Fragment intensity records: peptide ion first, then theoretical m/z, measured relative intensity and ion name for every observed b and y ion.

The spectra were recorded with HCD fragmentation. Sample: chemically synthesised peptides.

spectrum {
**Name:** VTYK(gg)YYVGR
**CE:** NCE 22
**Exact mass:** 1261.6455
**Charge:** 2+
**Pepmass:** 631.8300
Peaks
175.119, Intensität 4 y1
201.123, Intensität 13 b2
232.140, Intensität 26 y2
331.209, Intensität 12 y3
450.240, Intensität 7 y6 2+
494.272, Intensität 22 y4
531.772, Intensität 100 y7 2+
582.296, Intensität 39 y8 2+
606.325, Intensität 20 b4
657.336, Intensität 45 y5
769.388, Intensität 12 b5
899.473, Intensität 24 y6
932.451, Intensität 10 b6
1031.520, Intensität 18 b7
1062.537, Intensität 29 y7
1088.541, Intensität 3 b8
1163.584, Intensität 4 y8
}

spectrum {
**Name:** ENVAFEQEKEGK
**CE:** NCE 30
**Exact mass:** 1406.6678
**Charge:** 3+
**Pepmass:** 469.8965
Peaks
147.113, Intensität 8 y1
204.134, Intensität 23 y2
244.093, Intensität 21 b2
333.177, Intensität 8 y3
343.161, Intensität 3 b3
359.690, Intensität 6 y6 2+
424.211, Intensität 23 y7 2+
461.272, Intensität 13 y4
497.746, Intensität 100 y8 2+
533.264, Intensität 86 y9 2+
538.256, Intensität 2 b9 2+
582.798, Intensität 17 y10 2+
590.314, Intensität 16 y5
639.820, Intensität 3 y11 2+
718.373, Intensität 25 y6
847.416, Intensität 26 y7
994.484, Intensität 7 y8
1065.521, Intensität 3 y9
}

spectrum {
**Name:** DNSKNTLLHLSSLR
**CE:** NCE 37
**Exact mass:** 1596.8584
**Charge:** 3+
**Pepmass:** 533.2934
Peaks
175.119, Intensität 20 y1
230.077, Intensität 19 b2
288.203, Intensität 3 y2
317.109, Intensität 3 b3
330.651, Intensität 2 b6 2+
356.709, Intensität 52 y6 2+
375.235, Intensität 8 y3
413.251, Intensität 9 y7 2+
462.267, Intensität 77 y4
469.793, Intensität 5 y8 2+
512.265, Intensität 5 b9 2+
520.317, Intensität 8 y9 2+
559.247, Intensität 4 b5
575.351, Intensität 100 y5
577.338, Intensität 19 y10 2+
641.385, Intensität 10 y11 2+
660.295, Intensität 12 b6
684.902, Intensität 9 y12 2+
712.410, Intensität 62 y6
773.379, Intensität 7 b7
825.494, Intensität 27 y7
886.463, Intensität 6 b8
938.578, Intensität 8 y8
1039.626, Intensität 6 y9
1153.669, Intensität 5 y10
}

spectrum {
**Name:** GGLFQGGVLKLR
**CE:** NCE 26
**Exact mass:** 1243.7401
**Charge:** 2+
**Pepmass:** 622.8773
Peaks
175.119, Intensität 11 y1
228.134, Intensität 32 b3
288.203, Intensität 9 y2
371.750, Intensität 1 y7 2+
375.203, Intensität 17 b4
416.298, Intensität 9 y3
435.780, Intensität 18 y8 2+
503.261, Intensität 9 b5
509.314, Intensität 58 y9 2+
529.382, Intensität 12 y4
565.856, Intensität 26 y10 2+
594.367, Intensität 6 y11 2+
628.450, Intensität 4 y5
685.472, Intensität 18 y6
716.373, Intensität 4 b8
742.493, Intensität 100 y7
829.457, Intensität 3 b9
870.552, Intensität 61 y8
1017.620, Intensität 18 y9
1070.636, Intensität 5 b11
}

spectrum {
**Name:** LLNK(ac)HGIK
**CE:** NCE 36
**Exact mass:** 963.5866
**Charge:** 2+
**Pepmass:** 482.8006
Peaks
147.113, Intensität 30 y1
227.175, Intensität 20 b2
260.197, Intensität 6 y2
312.695, Intensität 3 y5 2+
317.218, Intensität 30 y3
341.218, Intensität 2 b3
369.716, Intensität 13 y6 2+
426.259, Intensität 25 y7 2+
454.277, Intensität 62 y4
511.324, Intensität 3 b4
624.383, Intensität 30 y5
648.383, Intensität 3 b5
705.404, Intensität 22 b6
738.426, Intensität 100 y6
818.488, Intensität 2 b7
851.510, Intensität 40 y7
}

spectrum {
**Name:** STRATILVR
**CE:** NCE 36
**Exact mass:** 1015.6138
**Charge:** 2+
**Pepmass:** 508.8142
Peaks
175.119, Intensität 100 y1
189.087, Intensität 15 b2
274.187, Intensität 10 y2
345.188, Intensität 13 b3
387.271, Intensität 15 y3
414.774, Intensität 5 y7 2+
416.225, Intensität 2 b4
465.298, Intensität 3 y8 2+
500.355, Intensität 9 y4
517.273, Intensität 13 b5
601.403, Intensität 32 y5
630.357, Intensität 43 b6
672.440, Intensität 59 y6
743.441, Intensität 56 b7
842.509, Intensität 17 b8
}

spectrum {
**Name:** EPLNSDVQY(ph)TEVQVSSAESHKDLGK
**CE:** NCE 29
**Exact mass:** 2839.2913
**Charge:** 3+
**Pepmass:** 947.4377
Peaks
147.113, Intensität 10 y1
204.134, Intensität 21 y2
227.103, Intensität 11 b2
317.218, Intensität 36 y3
432.245, Intensität 21 y4
454.230, Intensität 8 b4
492.759, Intensität 6 y9 2+
536.275, Intensität 17 y10 2+
560.340, Intensität 17 y5
579.791, Intensität 61 y11 2+
629.325, Intensität 35 y12 2+
693.355, Intensität 50 y13 2+
697.399, Intensität 15 y6
742.889, Intensität 34 y14 2+
755.357, Intensität 18 b7
784.431, Intensität 25 y7
807.410, Intensität 15 y15 2+
857.934, Intensität 52 y16 2+
883.416, Intensität 27 b8
913.474, Intensität 22 y8
979.449, Intensität 79 y17 2+
984.511, Intensität 26 y9
1043.478, Intensität 52 y18 2+
1071.543, Intensität 38 y10
1093.012, Intensität 73 y19 2+
1150.526, Intensität 68 y20 2+
1158.575, Intensität 100 y11
1194.042, Intensität 86 y21 2+
1251.063, Intensität 40 y22 2+
1257.643, Intensität 45 y12
1307.605, Intensität 18 y23 2+
1356.536, Intensität 19 b11
1385.702, Intensität 19 y13
1455.604, Intensität 9 b12
}

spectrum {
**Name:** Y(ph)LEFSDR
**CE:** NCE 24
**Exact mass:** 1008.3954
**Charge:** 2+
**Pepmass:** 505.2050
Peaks
175.119, Intensität 9 y1
290.146, Intensität 4 y2
357.121, Intensität 47 b2
377.178, Intensität 34 y3
383.690, Intensität 4 y6 2+
486.164, Intensität 13 b3
524.246, Intensität 76 y4
633.232, Intensität 3 b4
653.289, Intensität 100 y5
766.373, Intensität 9 y6
}

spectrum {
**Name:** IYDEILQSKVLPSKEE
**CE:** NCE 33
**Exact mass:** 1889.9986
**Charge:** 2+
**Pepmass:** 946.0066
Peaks
148.060, Intensität 1 y1
277.103, Intensität 2 y2
277.155, Intensität 25 b2
392.182, Intensität 47 b3
405.198, Intensität 26 y3
492.230, Intensität 14 y4
521.224, Intensität 69 b4
589.283, Intensität 100 y5
629.356, Intensität 2 y11 2+
634.308, Intensität 24 b5
685.898, Intensität 2 y12 2+
702.367, Intensität 27 y6
747.392, Intensität 7 b6
801.435, Intensität 4 y7
807.933, Intensität 2 y14 2+
872.480, Intensität 1 b15 2+
875.451, Intensität 4 b7
889.465, Intensität 2 y15 2+
929.530, Intensität 6 y8
962.483, Intensität 4 b8
1016.562, Intensität 16 y9
1090.578, Intensität 3 b9
1144.621, Intensität 10 y10
1189.646, Intensität 16 b10
1257.705, Intensität 20 y11
1302.730, Intensität 11 b11
1370.789, Intensität 5 y12
1499.832, Intensität 2 y13
1614.859, Intensität 6 y14
}

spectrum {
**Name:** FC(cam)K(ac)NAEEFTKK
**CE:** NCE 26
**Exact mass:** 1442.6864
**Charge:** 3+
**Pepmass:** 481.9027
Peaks
147.113, Intensität 30 y1
262.166, Intensität 12 y4 2+
275.208, Intensität 14 y2
296.631, Intensität 21 b4 2+
308.106, Intensität 18 b2
326.687, Intensität 4 y5 2+
332.150, Intensität 19 b5 2+
376.255, Intensität 21 y3
391.208, Intensität 4 y6 2+
396.671, Intensität 9 b6 2+
426.727, Intensität 4 y7 2+
478.212, Intensität 19 b3
483.748, Intensität 10 y8 2+
523.324, Intensität 52 y4
568.801, Intensität 74 y9 2+
592.255, Intensität 57 b4
648.816, Intensität 100 y10 2+
652.366, Intensität 84 y5
663.292, Intensität 48 b5
781.409, Intensität 30 y6
792.334, Intensität 14 b6
852.446, Intensität 9 y7
921.377, Intensität 3 b7
966.489, Intensität 9 y8
}

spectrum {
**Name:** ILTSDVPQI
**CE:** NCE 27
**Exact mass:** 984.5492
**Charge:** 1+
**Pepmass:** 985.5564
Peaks
227.175, Intensität 3 b2
260.160, Intensität 3 y2
328.223, Intensität 2 b3
357.213, Intensität 100 y3
456.282, Intensität 4 y4
530.282, Intensität 15 b5
629.350, Intensität 16 b6
726.403, Intensität 1 b7
854.462, Intensität 1 b8
}

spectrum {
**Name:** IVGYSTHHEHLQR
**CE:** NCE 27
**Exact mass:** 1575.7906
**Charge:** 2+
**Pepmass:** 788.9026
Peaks
175.119, Intensität 16 y1
213.160, Intensität 17 b2
270.181, Intensität 16 b3
303.178, Intensität 12 y2
416.262, Intensität 17 y3
529.268, Intensität 10 y8 2+
553.320, Intensität 38 y4
572.784, Intensität 24 y9 2+
654.316, Intensität 20 y10 2+
682.363, Intensität 26 y5
682.826, Intensität 100 y11 2+
732.361, Intensität 54 y12 2+
758.383, Intensität 16 b7
819.422, Intensität 52 y6
895.442, Intensität 9 b8
956.481, Intensität 23 y7
1024.485, Intensität 20 b9
1057.529, Intensität 14 y8
1144.561, Intensität 27 y9
1274.628, Intensität 11 b11
1364.645, Intensität 23 y11
}

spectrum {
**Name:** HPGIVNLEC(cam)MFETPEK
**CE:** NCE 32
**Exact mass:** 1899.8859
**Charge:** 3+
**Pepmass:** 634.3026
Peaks
147.113, Intensität 13 y1
235.119, Intensität 29 b2
252.650, Intensität 4 b5 2+
276.155, Intensität 7 y2
292.140, Intensität 2 b3
309.672, Intensität 7 b6 2+
366.214, Intensität 7 b7 2+
373.208, Intensität 95 y3
375.687, Intensität 4 y6 2+
405.224, Intensität 27 b4
430.735, Intensität 8 b8 2+
441.207, Intensität 1 y7 2+
474.256, Intensität 48 y4
504.293, Intensität 26 b5
510.750, Intensität 2 b9 2+
521.223, Intensität 8 y8 2+
576.270, Intensität 2 b10 2+
603.298, Intensität 28 y5
618.336, Intensität 100 b6
731.420, Intensität 55 b7
750.367, Intensität 74 y6
860.462, Intensität 36 b8
881.407, Intensität 41 y7
882.421, Intensität 11 y15 2+
1020.493, Intensität 19 b9
1041.438, Intensität 57 y8
1151.534, Intensität 10 b10
1170.481, Intensität 12 y9
1283.565, Intensität 2 y10
}

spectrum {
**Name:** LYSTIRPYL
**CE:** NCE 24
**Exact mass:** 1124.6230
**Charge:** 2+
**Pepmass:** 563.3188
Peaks
132.102, Intensität 2 y1
277.155, Intensität 29 b2
364.187, Intensität 5 b3
392.218, Intensität 6 y3
416.240, Intensität 3 b7 2+
497.771, Intensität 4 b8 2+
506.777, Intensität 4 y8 2+
548.319, Intensität 9 y4
661.403, Intensität 9 y5
734.420, Intensität 8 b6
762.451, Intensität 12 y6
831.472, Intensität 2 b7
849.483, Intensität 100 y7
994.536, Intensität 4 b8
1012.546, Intensität 11 y8
}